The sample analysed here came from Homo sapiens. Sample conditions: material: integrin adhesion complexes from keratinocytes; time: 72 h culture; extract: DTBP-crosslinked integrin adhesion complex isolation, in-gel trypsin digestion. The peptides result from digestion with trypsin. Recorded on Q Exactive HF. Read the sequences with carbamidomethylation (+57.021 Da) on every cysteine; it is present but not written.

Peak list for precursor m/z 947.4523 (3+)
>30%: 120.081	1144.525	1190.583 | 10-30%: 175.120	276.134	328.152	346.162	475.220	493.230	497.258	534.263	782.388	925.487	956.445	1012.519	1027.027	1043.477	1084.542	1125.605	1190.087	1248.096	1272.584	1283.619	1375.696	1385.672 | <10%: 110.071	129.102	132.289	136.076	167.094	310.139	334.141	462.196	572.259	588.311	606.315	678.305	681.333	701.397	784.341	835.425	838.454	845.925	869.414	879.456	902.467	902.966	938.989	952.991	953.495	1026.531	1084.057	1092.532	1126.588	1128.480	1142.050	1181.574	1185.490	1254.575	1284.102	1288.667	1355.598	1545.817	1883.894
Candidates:
* AGFADPDDFTLGAGPRFPELGPDGHQR (confidence 90%)
Theoretical neutral mass: 2839.3314 Da; Mass error: +1.3 ppm; Share of listed intensity explained: 25%; Source protein: Protein FAM83H (FAM83H, Q6ZRV2); Organism: Homo sapiens; Order not shown by the fragments: A1-F3, A4-D5, P6-D7, G12-E19, L20-D23, G24-Q26
Peaks accounted for: 120.081 -> imm(F); 1190.087 -> y22^2; 497.258 -> y4; 276.134 -> b3; 175.120 -> y1; 346.162 -> y6-H2O^2; 953.495 -> y18^2 M+1; 1181.574 -> y22-NH3^2; 845.925 -> y16^2; 902.966 -> y17^2 M+1; 334.141 -> int. FAD; 1026.531 -> y19^2; 110.071 -> imm(H); 879.456 -> y8; 902.467 -> y17^2; 1084.057 -> y20^2; 952.991 -> y18^2; 462.196 -> b5